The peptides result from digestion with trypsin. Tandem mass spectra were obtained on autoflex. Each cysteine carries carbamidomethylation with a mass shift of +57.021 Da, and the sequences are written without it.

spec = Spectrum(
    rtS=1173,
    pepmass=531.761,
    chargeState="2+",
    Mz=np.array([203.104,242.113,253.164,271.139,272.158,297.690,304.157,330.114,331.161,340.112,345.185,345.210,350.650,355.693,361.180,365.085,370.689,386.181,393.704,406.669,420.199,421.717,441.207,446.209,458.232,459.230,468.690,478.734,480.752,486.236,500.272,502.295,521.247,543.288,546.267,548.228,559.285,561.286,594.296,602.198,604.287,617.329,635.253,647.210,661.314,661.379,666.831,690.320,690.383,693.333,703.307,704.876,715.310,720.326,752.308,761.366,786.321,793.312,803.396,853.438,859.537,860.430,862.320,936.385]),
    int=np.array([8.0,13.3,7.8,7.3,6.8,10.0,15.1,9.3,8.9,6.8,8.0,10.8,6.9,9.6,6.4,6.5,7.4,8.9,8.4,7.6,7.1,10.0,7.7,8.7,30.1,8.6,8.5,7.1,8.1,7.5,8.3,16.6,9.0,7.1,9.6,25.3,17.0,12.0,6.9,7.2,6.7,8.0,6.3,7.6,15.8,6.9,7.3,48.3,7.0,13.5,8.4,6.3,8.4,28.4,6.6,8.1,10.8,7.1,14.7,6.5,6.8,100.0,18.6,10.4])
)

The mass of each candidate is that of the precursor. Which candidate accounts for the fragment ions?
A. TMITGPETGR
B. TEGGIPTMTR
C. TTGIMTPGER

Select C (TTGIMTPGER).

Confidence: 99%
Peak identities: y8 860.430; y6 690.320; y4 458.232; y5 559.285; y2 304.157; y7 803.396; b3-H2O 242.113; y8-H2O++ 421.717; b2 203.104; y4-NH3 441.207; b5-H2O 486.236; y5-H2O++ 271.139; internal-TGI 272.158; y3 361.180